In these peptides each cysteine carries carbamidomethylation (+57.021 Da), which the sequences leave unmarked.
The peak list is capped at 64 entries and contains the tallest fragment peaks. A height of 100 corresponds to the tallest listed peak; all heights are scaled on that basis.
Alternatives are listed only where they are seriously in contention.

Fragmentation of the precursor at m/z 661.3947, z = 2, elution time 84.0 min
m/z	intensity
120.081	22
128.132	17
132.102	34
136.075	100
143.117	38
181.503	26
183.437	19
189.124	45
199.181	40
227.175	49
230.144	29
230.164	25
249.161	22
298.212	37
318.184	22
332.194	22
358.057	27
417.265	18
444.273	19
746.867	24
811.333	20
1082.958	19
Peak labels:
  132.102 y1+
  189.124 y2+
  227.175 b2+
  298.212 b3+
  199.181 a2+
  332.194 int. FLA
  120.081 immonium F
  136.075 immonium Y
What it could be:
- ILAVFLAEYLGL - fairly high
Mods: none
Calculated monoisotopic mass: 1320.7693 Da
Precursor mass error: +4.2 ppm
Backbone bonds with an ion: 4 of 11
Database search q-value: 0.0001
Protein match: Glutaminyl-peptide cyclotransferase-like protein (QPCTL, Q9NXS2)
Residues: 371-382
Observed mass: 1320.775 Da
Order taken from the database: V4-L10

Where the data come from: The biological source of the sample is Homo sapiens. Experimental condition: strain: MDA-MB-468; material: cell lysate; extract: anti-Flag immunopurification, on-bead digest. Proteins were digested with trypsin. The measurements used Q Exactive Plus as the mass spectrometer and HCD for fragmentation.